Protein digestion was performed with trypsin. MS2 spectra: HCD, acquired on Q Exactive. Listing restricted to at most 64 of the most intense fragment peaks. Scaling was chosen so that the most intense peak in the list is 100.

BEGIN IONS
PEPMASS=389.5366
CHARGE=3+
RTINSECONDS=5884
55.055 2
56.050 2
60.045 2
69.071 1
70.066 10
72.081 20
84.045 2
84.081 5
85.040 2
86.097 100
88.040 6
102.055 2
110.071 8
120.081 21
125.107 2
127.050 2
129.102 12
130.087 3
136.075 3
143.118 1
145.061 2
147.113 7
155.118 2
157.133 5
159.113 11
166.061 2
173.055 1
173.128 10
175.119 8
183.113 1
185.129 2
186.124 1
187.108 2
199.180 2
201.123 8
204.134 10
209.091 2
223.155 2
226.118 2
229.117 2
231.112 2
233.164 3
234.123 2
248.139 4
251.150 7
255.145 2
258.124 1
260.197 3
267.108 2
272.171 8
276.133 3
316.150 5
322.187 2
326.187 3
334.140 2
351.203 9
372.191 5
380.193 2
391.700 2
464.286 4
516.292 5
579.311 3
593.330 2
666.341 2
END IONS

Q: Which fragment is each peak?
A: y_1 +R 175.119, y_2 +P 272.171, y_4 +PF 516.292, y_6²⁺ +HE 391.700, b_2 +DG 173.055, y_2-NH3 255.145, a_1 88.040, a_2 145.061, int LH-CO 223.155, int LH 251.150, int HE 267.108, int LHE 380.193, immonium P 70.066, immonium V 72.081, immonium E-H2O 84.045, immonium L/I 86.097, immonium E 102.055, immonium H 110.071, immonium F 120.081

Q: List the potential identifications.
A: DGVLHEPFPR 0.95
Probably co-isolated: LSDLFGK (2+), giving y_1 147.113, b_2 201.123, y_2 204.134, b_3 316.150, y_3 351.203, y_4 464.286, y_5 579.311, y_6 666.341